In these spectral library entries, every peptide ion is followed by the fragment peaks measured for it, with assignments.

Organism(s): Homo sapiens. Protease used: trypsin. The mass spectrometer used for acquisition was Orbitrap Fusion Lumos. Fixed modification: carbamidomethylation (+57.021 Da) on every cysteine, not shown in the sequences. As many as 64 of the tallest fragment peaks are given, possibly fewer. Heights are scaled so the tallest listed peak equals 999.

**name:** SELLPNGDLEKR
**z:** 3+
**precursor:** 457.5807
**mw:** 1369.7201
Peak	mz	rel. int.	Annotation
1	115.087	11
2	126.055	60
3	154.050	50
4	167.082	19
5	171.077	70
6	175.119	68	y1
7	183.149	11
8	184.108	19	int. PN-CO
9	189.087	331	a2
10	199.072	11	b2-H2O
11	199.181	126	int. LL-CO
12	212.103	67	int. PN
13	215.139	18	int. EL-CO
14	217.082	389	b2
15	227.176	39	int. LL
16	243.133	15	int. EL
17	269.124	12	int. PNG
18	284.160	10
19	303.214	120	y2
20	310.165	17
21	312.155	22	b3-H2O
22	330.166	164	b3
23	359.198	13	y6^2+
24	367.124	36
25	384.152	42	int. PNGD
26	407.707	11	y7-NH3^2+
27	408.207	14
28	416.219	69	y7^2+
29	421.211	12
30	432.257	38	y3
31	447.228	18
32	447.728	26
33	455.741	63	y8-H2O^2+
34	464.746	999	y8^2+
35	512.776	17	y9-NH3^2+
36	521.288	142	y9^2+
37	545.341	97	y4
38	577.831	19	y10^2+
39	609.251	10
40	626.278	28	int. PNGDLE
41	633.346	11	y11-H2O^2+
42	660.368	39	y5
43	717.390	222	y6
44	754.372	18
45	796.393	22
46	797.395	23
47	814.405	61	y7-NH3
48	815.408	97
49	831.433	308	y7
50	841.418	21
51	842.402	66
52	911.460	31	y8-NH3
53	928.485	379	y8
//
Confidence: 99%